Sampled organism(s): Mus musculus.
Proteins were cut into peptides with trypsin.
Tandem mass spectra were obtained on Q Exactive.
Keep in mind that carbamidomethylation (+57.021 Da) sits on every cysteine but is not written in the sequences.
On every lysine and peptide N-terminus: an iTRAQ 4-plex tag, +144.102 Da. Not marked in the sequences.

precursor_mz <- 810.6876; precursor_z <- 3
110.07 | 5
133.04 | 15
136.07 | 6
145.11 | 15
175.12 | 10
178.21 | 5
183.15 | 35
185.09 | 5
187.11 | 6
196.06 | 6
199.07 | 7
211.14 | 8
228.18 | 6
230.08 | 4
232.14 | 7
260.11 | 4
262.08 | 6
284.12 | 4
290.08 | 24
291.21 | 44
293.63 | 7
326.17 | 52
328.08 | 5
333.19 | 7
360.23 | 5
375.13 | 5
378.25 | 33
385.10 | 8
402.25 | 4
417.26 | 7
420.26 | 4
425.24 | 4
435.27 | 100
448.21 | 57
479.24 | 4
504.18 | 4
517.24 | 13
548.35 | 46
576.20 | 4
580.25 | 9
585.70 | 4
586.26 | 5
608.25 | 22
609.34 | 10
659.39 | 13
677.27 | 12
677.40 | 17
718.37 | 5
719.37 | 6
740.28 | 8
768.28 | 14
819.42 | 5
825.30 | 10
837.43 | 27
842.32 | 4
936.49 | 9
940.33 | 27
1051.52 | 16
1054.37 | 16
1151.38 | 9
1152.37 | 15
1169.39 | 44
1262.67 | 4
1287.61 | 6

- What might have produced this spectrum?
  1. STDCCGDNDPIDVCEIGSK	99%

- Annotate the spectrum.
  imm. C(cam) = 133.04, intact tag = 145.11, int PI-CO = 183.15, int PI = 211.14, int DN = 230.08, b1 = 232.14, int VC = 260.11, int CE-CO = 262.08, int CE = 290.08, y1 = 291.21, int DPI = 326.17, b2 = 333.19, y2-H2O = 360.23, int DVC = 375.13, y2 = 378.25, y3-H2O = 417.26, int PIDV = 425.24, y3 = 435.27, b3 = 448.21, int DVCE = 504.18, y4 = 548.35, a4 = 580.25, b4 = 608.25, y5-H2O = 659.39, y5 = 677.40, a5 = 740.28, b5 = 768.28, y6-H2O = 819.42, b6 = 825.30, y6 = 837.43, y7 = 936.49, b7 = 940.33, y8 = 1051.52, b8 = 1054.37, b9-H2O = 1151.38, b9-NH3 = 1152.37, b9 = 1169.39